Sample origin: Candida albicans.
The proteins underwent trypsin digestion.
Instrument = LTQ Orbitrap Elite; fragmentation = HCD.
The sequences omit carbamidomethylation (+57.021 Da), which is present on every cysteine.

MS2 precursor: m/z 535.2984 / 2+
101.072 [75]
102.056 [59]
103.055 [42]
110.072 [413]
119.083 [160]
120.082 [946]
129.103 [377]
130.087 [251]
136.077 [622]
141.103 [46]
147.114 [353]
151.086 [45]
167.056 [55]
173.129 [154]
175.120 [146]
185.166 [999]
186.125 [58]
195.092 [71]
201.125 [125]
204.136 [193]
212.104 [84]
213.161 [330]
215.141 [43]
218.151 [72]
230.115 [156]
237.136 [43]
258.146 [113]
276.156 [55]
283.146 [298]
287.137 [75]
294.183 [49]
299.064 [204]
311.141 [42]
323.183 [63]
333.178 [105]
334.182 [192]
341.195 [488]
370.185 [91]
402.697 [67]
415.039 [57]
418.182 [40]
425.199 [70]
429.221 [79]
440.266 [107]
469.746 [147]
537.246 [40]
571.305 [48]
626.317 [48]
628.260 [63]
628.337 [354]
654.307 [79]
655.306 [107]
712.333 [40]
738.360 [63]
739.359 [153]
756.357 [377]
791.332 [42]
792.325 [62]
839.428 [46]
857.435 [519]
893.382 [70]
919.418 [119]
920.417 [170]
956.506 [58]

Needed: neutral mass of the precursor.
Mass (neutral) 1068.582 Da, computed as (m/z − 1.00728) × 2.

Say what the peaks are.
[(147.11, "y1"), (204.14, "y2"), (341.20, "y3"), (440.27, "y4"), (571.31, "y5"), (857.44, "y8"), (429.22, "y8^2"), (956.51, "y9"), (213.16, "b2"), (129.10, "y1-H2O"), (130.09, "y1-NH3"), (186.13, "y2-H2O"), (323.18, "y3-H2O"), (739.36, "y7-NH3"), (370.19, "y7-NH3^2"), (839.43, "y8-H2O"), (469.75, "y9-H2O^2"), (185.17, "a2"), (287.14, "int TQG"), (425.20, "int GMVH"), (101.07, "immonium Q"), (110.07, "immonium H")]

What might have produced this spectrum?
LVTQGMVHGK (confidence 0.99)